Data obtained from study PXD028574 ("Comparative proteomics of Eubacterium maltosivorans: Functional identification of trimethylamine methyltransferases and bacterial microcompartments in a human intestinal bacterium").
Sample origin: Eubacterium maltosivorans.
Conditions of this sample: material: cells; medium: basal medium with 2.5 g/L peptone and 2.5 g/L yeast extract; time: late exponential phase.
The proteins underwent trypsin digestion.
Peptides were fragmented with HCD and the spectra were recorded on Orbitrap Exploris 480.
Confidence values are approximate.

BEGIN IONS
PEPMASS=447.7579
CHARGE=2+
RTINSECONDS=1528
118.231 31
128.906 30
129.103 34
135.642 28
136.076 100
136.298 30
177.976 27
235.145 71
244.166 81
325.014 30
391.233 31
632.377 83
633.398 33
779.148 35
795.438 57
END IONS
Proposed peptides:
  VYGIAFPK - 99%
Modified residues: none
Theoretical neutral mass: 893.5011 Da
Precursor error: +0.2 ppm
Cleavages seen: 4 of 7
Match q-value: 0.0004
Source protein: Threonine--tRNA ligase (thrS, A0A4P9C758)
Species: Eubacterium maltosivorans
Annotation:
y2 244.166
y3 391.233
y6 632.377
y7 795.438
y1-18 129.103
a2 235.145
Imm-Y 136.076